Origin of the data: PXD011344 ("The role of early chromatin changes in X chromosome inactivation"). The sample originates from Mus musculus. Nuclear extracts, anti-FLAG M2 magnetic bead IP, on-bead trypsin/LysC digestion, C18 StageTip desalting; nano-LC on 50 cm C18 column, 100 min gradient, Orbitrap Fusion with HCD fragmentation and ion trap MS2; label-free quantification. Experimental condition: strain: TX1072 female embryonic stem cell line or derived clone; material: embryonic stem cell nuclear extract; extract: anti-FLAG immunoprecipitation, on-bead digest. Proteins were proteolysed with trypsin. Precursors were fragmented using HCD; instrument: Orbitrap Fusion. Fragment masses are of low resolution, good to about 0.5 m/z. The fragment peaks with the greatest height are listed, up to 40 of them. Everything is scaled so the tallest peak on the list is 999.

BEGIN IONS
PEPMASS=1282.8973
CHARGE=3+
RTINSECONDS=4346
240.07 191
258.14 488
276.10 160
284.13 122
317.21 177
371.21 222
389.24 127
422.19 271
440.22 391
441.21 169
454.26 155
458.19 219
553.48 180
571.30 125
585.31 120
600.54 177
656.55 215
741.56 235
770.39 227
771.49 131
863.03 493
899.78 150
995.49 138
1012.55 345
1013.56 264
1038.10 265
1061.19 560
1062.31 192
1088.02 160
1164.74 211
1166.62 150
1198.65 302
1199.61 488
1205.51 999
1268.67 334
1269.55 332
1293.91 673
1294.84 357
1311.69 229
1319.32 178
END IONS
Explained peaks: 258.14 = b3-H2O; 276.10 = b3; 317.21 = y3; 371.21 = b4-H2O; 389.24 = b4; 454.26 = y4; 458.19 = b5-H2O; 571.30 = b6-H2O; 585.31 = y5; 656.55 = y11^2; 741.56 = y13^2; 770.39 = y7; 771.49 = y7 M+1; 995.49 = y9-NH3; 1012.55 = y9; 1013.56 = y9 M+1; 1198.65 = y10; 1268.67 = b27^2; 1311.69 = y11
Candidates:
  SSTLSLCCGGSNTNSSSSSSSGNMEGLLWNQGQMHGLK, probability 0.90
Mods: none | Chemical formula: C153H248N48O60S4 | Monoisotopic mass: 3845.6713 Da | Share of listed intensity explained: 39% | Cleavages seen: 10 of 37